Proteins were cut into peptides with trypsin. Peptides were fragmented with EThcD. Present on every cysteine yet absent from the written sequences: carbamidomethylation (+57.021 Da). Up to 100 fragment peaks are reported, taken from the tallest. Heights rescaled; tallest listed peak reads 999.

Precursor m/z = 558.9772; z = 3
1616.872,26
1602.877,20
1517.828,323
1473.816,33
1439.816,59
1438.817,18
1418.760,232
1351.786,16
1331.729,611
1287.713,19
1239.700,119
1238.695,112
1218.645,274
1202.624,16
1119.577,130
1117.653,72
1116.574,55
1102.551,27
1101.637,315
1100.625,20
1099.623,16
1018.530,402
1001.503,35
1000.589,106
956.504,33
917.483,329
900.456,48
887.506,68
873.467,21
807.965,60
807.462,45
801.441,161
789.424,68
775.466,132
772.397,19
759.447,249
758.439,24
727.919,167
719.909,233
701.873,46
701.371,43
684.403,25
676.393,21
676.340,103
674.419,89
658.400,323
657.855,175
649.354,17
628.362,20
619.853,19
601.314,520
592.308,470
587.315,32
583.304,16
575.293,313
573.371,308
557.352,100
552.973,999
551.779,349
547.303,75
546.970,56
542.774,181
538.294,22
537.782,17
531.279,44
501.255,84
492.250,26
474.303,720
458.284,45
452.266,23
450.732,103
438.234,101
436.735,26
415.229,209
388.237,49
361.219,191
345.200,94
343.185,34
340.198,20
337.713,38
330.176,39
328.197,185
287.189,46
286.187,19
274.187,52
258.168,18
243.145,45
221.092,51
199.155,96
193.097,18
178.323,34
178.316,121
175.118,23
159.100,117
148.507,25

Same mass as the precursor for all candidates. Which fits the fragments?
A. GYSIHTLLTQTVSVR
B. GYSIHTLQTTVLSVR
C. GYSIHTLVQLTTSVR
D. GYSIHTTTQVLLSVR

B fits best. Series b, y, c and z, matched ions: 31 for A, 53 for B, 32 for C and 32 for D.

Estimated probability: 0.99
Peak annotations:
552.973  parent-H2O^3+
474.303  y4
1331.729  c12
601.314  b11^2+
592.308  b11-H2O^2+
1018.530  c9
551.779  b10^2+
917.483  c8
658.400  z6
1517.828  c14
1101.637  z10
575.293  c5
573.371  y5
1218.645  c11
759.447  z7
719.909  z13^2+
1418.760  c13
361.219  y3
542.774  b10-H2O^2+
657.855  b12^2+
727.919  y13^2+
801.441  z14^2+
775.466  y7
1119.577  c10
1239.700  z11+H
159.100  z1
1238.695  z11
1000.589  z9
676.340  c6
450.732  b8^2+
438.234  c4
557.352  z5
345.200  z3
674.419  y6
501.255  b9^2+
1117.653  y10
887.506  z8
789.424  c7
1439.816  z13+H
274.187  y2
221.092  b2
388.237  y7^2+
900.456  b8
701.873  b13^2+ isotope
287.189  y5^2+
458.284  z4
701.371  b13^2+
337.713  y6^2+
1001.503  b9
1102.551  b10
492.250  b9-H2O^2+
684.403  y12^2+
758.439  y7-NH3
175.118  y1
452.266  y8^2+
676.393  z12^2+
1100.625  y10-NH3
1602.877  z14+H
619.853  z11^2+
772.397  b7
193.097  a2
258.168  z2
1438.817  z13
1351.786  z12